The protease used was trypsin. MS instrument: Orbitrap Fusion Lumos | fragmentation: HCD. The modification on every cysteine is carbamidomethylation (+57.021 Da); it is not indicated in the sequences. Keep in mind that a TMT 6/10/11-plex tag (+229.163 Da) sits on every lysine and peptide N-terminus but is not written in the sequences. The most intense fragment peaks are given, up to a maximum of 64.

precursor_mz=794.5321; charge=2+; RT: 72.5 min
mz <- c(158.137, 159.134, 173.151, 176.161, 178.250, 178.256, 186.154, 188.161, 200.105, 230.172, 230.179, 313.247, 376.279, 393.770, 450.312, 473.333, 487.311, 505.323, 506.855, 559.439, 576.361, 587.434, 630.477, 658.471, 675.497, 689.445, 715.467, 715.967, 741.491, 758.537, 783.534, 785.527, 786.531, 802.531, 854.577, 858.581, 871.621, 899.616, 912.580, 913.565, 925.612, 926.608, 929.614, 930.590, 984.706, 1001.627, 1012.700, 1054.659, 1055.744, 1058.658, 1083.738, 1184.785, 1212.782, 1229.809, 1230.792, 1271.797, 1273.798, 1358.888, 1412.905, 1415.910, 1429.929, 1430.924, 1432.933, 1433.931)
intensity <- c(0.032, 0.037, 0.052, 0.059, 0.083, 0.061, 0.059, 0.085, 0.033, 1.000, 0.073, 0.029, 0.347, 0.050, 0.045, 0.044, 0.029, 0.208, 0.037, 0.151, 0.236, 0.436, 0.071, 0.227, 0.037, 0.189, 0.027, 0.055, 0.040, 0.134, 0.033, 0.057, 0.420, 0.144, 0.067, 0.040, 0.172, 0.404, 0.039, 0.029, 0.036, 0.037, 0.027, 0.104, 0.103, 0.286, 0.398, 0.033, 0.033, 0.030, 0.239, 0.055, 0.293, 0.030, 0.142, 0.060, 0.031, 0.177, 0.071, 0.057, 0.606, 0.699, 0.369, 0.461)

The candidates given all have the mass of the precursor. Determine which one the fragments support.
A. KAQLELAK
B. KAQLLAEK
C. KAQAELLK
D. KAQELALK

Answer: B (KAQLLAEK). Matched b and y ions stand at 11 for A, 16 for B, 8 for C and 8 for D.

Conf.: almost certain, 99%
Identified fragments: {"200.105": "internal AQ", "230.172": "intact tag", "376.279": "y1", "450.312": "b4 2+", "487.311": "y2-H2O", "505.323": "y2", "506.855": "b5 2+", "559.439": "a1", "576.361": "y3", "587.434": "b1", "630.477": "a2", "658.471": "b2", "689.445": "y4", "758.537": "a3", "785.527": "precursor-H2O 2+", "786.531": "b3", "802.531": "y5", "871.621": "a4", "899.616": "b4", "912.580": "y6-H2O", "913.565": "y6-NH3", "930.590": "y6", "984.706": "a5", "1001.627": "y7", "1012.700": "b5", "1055.744": "a6", "1083.738": "b6", "1184.785": "a7", "1212.782": "b7"}